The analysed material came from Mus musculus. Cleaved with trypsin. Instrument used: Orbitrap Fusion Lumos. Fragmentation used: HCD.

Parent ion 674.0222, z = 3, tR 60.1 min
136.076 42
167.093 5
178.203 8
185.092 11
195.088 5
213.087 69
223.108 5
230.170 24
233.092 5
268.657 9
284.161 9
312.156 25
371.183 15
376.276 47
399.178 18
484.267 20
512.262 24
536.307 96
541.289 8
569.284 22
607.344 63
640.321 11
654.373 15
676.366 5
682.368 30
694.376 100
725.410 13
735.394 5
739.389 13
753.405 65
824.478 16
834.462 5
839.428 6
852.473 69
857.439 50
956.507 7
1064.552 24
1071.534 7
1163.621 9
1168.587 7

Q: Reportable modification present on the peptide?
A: Yes. Present: carbamidomethylation on C16 and a TMT 6/10/11-plex tag on K17.

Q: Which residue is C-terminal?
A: Lysine, symbol K.

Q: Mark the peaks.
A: y1 = 376.28, y2 = 536.31, y2(2+) = 268.66, y3 = 607.34, y4 = 694.38, y5 = 857.44, y6 = 956.51, y7 = 1071.53, y8 = 1168.59, b4 = 399.18, b5 = 512.26, b6 = 569.28, b7 = 682.37, b8 = 753.41, b9 = 852.47, b11 = 1064.55, b12 = 1163.62, y4-H2O = 676.37, y5-H2O = 839.43, b8-H2O = 735.39, b9-H2O = 834.46, a4 = 371.18, a5 = 484.27, a6 = 541.29, a7 = 654.37, a8 = 725.41, a9 = 824.48, internal-GH-CO = 167.09, internal-PD-CO = 185.09, internal-GH = 195.09, internal-PD = 213.09, internal-VPD = 312.16, Imm-Y = 136.08, intact tag = 230.17

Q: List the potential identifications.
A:
1. GFGHIGIAVPDVYSAC[Carbamidomethyl]K[TMT6plex]: very high, 99%

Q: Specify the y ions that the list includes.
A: y1, y2, y3, y4, y5, y6, y7 and y8.

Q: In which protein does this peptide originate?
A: Lactoylglutathione lyase (Glo1, Q9CPU0), residues 124 to 140.